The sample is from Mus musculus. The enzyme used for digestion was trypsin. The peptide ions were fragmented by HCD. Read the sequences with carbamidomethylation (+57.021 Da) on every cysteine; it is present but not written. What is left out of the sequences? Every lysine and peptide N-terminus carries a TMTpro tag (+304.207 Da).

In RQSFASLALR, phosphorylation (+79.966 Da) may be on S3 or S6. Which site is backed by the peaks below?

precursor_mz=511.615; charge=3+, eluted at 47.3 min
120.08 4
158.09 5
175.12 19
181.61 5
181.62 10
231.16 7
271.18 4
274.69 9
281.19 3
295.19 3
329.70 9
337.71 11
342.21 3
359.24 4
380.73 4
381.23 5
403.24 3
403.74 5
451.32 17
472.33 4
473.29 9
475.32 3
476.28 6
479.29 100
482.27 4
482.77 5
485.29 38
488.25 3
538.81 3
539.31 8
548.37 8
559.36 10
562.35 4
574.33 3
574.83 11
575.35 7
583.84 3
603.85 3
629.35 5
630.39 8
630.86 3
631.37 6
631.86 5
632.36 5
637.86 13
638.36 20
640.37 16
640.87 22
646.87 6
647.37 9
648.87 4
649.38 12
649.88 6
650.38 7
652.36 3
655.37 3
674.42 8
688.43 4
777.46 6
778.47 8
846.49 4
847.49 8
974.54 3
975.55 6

The modification resides on S3; written in full, RQS(ph)FASLALR. The fragment evidence, y5 at 559.36, y6 at 630.39 and y7 at 777.46, agrees with S3 but not with S6.

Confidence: 99%
Fragment matches: 175.12 [y1] | 559.36 [y5] | 329.70 [b3-H3PO4^2] | 630.39 [y6] | 231.16 [b1^2] | 777.46 [y7] | 158.09 [y1-NH3] | 359.24 [y3] | 271.18 [y2-NH3] | 846.49 [y8-H3PO4] | 472.33 [y4] | 482.27 [b6-H3PO4^2] | 120.08 [F immonium] | 380.73 [y7-NH3^2] | 403.24 [b4-H3PO4^2] | 974.54 [y9-H3PO4] | 538.81 [b7-H3PO4^2] | 295.19 [b2^2] | 342.21 [y3-NH3] | 574.33 [b8-H3PO4^2]